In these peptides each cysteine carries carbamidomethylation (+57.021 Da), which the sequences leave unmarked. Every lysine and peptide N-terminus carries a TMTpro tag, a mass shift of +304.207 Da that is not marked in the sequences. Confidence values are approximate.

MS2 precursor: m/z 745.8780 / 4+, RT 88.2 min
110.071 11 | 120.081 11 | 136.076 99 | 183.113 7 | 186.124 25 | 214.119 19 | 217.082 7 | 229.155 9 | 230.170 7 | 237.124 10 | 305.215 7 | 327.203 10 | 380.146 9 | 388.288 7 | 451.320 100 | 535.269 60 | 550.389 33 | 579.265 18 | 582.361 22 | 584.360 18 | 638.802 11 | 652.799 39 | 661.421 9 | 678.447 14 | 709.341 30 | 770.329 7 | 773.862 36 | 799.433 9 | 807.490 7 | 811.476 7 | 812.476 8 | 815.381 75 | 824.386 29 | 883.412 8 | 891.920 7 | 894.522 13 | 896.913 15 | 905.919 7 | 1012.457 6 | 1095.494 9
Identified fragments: imm(H) at 110.071, imm(F) at 120.081, imm(Y) at 136.076, SE internal at 217.082, intact tag at 305.215, y1 at 451.320, b2 at 535.269, y2 at 550.389, b7^2 at 579.265, b8^2 at 652.799, y3-NH3 at 661.421, y3 at 678.447, b9^2 at 709.341, PHLCDF internal at 770.329, b10^2 at 773.862, y4 at 807.490, b11-H2O^2 at 815.381, b11^2 at 824.386, y5 at 894.522, b12-H2O^2 at 896.913, b12^2 at 905.919
Sequences that fit: {"N(deam)DPHLCDFIETYYLSEQVK": "98%"}
Formula: C122[13C]14H204N26[15N]4O42S
Precursor error: +0.3 ppm
Cleavages seen: 12 of 18
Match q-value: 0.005
Protein match: Ferritin heavy chain (Fth1, P09528)
Position in protein: 126-144
Neutral mass: 2979.483 Da
Stretches of unproven order: N1-D2, P3-D7, Y13-L14

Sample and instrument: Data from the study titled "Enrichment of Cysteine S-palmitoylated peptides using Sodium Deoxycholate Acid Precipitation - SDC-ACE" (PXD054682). Species listed for the study: Acyrthosiphon pisum and Mus musculus. Carbonate membrane enrichment, NEM blocking of free cysteines, Lys-C/trypsin digestion, TMTpro labelling, SDC acid precipitation, DTT de-palmitoylation and iodoacetamide alkylation, high-pH RP fractionation into 20 fractions; nanoLC C18, Orbitrap Exploris 480, HCD. Sample details: material: tissue membrane protein fraction (pooled TMT mix of six tissues); tmt channels: kidney, heart, brain, liver, brown adipose tissue, white adipose tissue (2 replicates each), tissue mixture; extract: SDC-ACE enriched de-palmitoylated peptides; method: TMTpro labelling, high pH RP fractionation, Orbitrap Exploris 480, HCD; fraction: high pH fraction 04. The digest was prepared with trypsin. Tandem mass spectra were obtained by HCD.